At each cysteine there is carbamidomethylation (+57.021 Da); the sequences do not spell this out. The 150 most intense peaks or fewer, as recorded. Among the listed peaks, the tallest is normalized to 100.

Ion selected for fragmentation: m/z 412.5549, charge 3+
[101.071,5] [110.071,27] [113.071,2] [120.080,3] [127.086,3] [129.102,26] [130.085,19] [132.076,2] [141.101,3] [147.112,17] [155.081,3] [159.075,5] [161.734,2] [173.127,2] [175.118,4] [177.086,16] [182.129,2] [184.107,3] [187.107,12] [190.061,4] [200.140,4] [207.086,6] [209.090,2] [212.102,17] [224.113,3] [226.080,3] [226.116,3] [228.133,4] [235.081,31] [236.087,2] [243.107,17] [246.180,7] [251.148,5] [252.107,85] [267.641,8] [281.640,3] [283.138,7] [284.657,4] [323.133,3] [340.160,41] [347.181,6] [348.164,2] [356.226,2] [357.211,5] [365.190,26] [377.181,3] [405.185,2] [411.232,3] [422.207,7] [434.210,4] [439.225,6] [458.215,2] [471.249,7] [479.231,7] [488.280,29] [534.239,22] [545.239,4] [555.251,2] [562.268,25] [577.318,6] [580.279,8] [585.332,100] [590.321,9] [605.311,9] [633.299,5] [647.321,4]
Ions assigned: 147.112 y1, 246.180 y2, 488.280 y4, 585.332 y5, 252.107 b2, 365.190 b3, 422.207 b4, 479.231 b5, 580.279 b6, 129.102 y1-18, 130.085 y1-17, 356.226 y3-18, 357.211 y3-17, 471.249 y4-17, 284.657 y5-17^2+, 235.081 b2-17, 347.181 b3-18, 348.164 b3-17, 405.185 b4-17, 562.268 b6-18, 281.640 b6-18^2+, 633.299 b7-18, 224.113 a2, 159.075 GT internal, 184.107 PN-28 internal, 200.140 QV-28 internal, 212.102 PN internal, 228.133 QV internal, 243.107 NQ internal, 251.148 HI internal, 283.138 APN internal, 340.160 PNQ internal, 439.225 PNQV internal, 101.071 Q immonium, 110.071 H immonium, 236.087 b2-17 13C
Likeliest peptide: NHIGGTAPNQVK (secure, 99%)
Mass error: +0.8 ppm; Bond coverage: 9 of 11; Observed mass: 1234.643 Da; Order taken from the database: N1-H2, N9-Q10

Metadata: The digest was prepared with trypsin. Which instrument? Q Exactive. Multiply charged fragments may be listed at their singly charged m/z, since the data were charge-deconvoluted.